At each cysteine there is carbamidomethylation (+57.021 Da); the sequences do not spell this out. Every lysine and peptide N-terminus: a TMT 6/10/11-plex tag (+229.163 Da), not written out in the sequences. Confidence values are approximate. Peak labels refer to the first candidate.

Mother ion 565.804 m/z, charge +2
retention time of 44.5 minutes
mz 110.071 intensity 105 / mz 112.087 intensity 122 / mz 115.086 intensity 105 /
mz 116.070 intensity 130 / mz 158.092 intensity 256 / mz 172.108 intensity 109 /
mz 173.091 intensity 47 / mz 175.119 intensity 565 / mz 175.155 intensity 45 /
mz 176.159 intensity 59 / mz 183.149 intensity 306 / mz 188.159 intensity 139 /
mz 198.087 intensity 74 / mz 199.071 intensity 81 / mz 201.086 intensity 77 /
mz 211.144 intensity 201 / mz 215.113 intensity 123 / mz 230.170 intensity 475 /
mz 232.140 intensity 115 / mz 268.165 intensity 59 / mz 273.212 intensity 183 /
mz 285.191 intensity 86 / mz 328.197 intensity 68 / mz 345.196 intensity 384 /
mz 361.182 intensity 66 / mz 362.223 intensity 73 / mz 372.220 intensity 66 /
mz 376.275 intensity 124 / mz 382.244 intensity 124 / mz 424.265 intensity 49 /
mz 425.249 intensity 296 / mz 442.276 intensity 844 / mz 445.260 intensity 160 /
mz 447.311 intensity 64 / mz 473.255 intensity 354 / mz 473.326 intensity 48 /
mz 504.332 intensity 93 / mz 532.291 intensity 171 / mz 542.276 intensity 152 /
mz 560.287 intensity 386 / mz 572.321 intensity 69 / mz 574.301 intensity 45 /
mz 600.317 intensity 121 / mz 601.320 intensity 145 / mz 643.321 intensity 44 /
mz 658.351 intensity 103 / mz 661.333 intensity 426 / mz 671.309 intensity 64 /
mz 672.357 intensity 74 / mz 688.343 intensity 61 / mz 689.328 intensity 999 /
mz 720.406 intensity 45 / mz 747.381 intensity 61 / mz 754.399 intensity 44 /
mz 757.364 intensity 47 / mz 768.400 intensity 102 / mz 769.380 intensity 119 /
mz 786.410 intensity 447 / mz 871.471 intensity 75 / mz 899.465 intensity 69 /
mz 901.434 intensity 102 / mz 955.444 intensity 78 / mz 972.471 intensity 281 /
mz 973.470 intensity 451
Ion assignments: 175.119 (y1 +R), 232.140 (y2 +G), 442.276 (y4 +PL), 658.351 (y6 +SE), 786.410 (y7 +Q), 345.196 (b1 +D), 473.255 (b2 +Q), 560.287 (b3 +S), 689.328 (b4 +E), 899.465 (b6 +PL), 158.092 (y1-NH3), 215.113 (y2-NH3), 328.197 (y3-NH3), 424.265 (y4-H2O), 425.249 (y4-NH3), 768.400 (y7-H2O), 769.380 (y7-NH3), 542.276 (b3-H2O), 445.260 (a2), 532.291 (a3), 661.333 (a4), 871.471 (a6), 183.149 (internal-PL-CO), 211.144 (internal-PL), 268.165 (internal-PLG), 112.087 (imm. R-NH3), 230.170 (tag ion)
Best match: DQSEPLGR (high)
Mods: only the fixed ones
Monoisotopic mass: 1129.5930 Da
Bonds covered: 6 of 7
From protein: 2',5'-phosphodiesterase 12 (PDE12, Q6L8Q7)
Position in protein: 66-73
Species: Homo sapiens
Precursor neutral mass: 1129.593 Da

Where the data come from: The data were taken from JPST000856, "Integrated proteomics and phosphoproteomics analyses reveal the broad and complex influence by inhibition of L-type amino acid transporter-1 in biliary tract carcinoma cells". The sample analysed here came from Homo sapiens. Experimental condition: strain: KKU-213; material: biliary tract cancer cells; extract: whole proteome. Digestion of the proteins employed trypsin. Instrument | Q Exactive.